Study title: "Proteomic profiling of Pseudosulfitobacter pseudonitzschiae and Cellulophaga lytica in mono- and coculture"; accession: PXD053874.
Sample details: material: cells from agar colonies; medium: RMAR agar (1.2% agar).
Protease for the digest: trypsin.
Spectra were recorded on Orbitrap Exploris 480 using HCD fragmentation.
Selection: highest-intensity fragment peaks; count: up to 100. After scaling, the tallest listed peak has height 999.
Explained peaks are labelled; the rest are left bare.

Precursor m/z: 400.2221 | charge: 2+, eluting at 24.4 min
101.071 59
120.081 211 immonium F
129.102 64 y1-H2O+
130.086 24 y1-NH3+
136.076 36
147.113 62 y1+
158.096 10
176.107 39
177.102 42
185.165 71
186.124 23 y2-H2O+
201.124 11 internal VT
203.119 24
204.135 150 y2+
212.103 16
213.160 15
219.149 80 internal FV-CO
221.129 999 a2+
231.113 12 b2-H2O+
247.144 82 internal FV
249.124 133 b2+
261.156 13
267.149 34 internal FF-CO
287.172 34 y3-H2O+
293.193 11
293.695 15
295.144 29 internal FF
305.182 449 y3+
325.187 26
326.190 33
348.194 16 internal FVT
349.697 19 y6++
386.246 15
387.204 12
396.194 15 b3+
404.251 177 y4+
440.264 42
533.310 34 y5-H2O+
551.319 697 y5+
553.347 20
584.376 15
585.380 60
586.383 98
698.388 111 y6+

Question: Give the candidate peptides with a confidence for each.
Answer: TFFVTGK
Confidence: very high, 99%

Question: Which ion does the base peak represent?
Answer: The peak at m/z 221.129 comes from a2+, that is, the first 2 residues (TF), charge 1+, minus CO.